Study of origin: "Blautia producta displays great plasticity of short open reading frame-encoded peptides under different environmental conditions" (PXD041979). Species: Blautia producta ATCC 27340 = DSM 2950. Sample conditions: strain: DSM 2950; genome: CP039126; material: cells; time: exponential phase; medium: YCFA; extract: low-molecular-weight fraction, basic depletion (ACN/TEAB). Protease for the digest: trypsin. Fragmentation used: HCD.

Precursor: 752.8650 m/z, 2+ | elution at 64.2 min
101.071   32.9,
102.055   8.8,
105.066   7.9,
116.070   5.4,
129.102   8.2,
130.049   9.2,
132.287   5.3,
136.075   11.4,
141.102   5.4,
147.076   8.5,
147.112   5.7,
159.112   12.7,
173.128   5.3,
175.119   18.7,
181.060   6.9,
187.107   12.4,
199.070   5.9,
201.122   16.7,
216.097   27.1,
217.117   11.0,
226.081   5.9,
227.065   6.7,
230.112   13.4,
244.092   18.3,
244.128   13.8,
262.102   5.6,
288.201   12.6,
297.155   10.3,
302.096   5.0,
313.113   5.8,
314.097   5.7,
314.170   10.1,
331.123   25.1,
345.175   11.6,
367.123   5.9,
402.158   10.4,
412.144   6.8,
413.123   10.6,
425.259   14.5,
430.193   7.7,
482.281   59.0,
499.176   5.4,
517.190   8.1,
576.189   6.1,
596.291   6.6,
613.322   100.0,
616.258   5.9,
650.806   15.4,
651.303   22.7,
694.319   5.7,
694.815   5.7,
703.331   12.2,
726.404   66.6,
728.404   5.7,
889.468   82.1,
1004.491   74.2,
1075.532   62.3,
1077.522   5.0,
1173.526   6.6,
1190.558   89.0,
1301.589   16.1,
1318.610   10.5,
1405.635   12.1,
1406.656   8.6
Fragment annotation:
175.12 → y1
288.20 → y2
425.26 → y3
482.28 → y4
613.32 → y5
726.40 → y6
889.47 → y7
1004.49 → y8
1075.53 → y9
1190.56 → y10
1318.61 → y11
1405.64 → y12
703.33 → y12++
187.11 → b2
430.19 → b4
616.26 → b6
596.29 → y5-NH3
1173.53 → y10-NH3
1301.59 → y11-NH3
650.81 → y11-H2O++
651.30 → y11-NH3++
694.32 → y12-H2O++
694.82 → y12-NH3++
297.16 → b3-H2O
159.11 → a2
216.10 → int(SQ)
244.09 → int(QD)
302.10 → int(DAD)
313.11 → int(SQD-H2O)
331.12 → int(SQD)
402.16 → int(SQDA)
101.07 → imm(Q)
136.08 → imm(Y)
Peptide call: VSQDADYIMGHLR
ID confidence: very strong
Molecular formula: C64H101N19O21S
Calculated monoisotopic mass: 1503.7140 Da
Error: +1.0 ppm
Share of listed intensity explained: 78%
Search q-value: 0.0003
Protein's organism: Blautia producta
Measured neutral mass: 1503.715 Da
Residues whose order the peaks leave open: none